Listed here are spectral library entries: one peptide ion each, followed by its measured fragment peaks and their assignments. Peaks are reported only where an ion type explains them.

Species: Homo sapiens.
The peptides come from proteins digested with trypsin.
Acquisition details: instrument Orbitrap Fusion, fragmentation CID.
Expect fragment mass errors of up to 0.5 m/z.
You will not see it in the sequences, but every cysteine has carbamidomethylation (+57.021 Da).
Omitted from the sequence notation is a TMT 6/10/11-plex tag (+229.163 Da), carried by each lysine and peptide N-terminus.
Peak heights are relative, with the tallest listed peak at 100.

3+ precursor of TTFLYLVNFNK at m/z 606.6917
{376.44, 33} = y1 or y4++
{428.27, 11} = b5++
{485.01, 71} = b6++
{490.22, 55} = y2
{491.39, 13} = y2 iso1
{534.48, 100} = b7++
{591.48, 26} = b8++
{637.34, 26} = y3
{638.44, 7} = y3 iso1
{665.15, 98} = b9++
{734.36, 18} = y4-NH3
{735.39, 5} = y4-NH3 iso1
{751.33, 30} = y4
{752.52, 13} = y4 iso1
{850.43, 3} = y5
{855.54, 17} = b5
{856.60, 7} = b5 iso1
{968.55, 19} = b6
{969.62, 12} = b6 iso1
{1067.72, 9} = b7
{1068.64, 6} = b7 iso1
Match confidence: 99%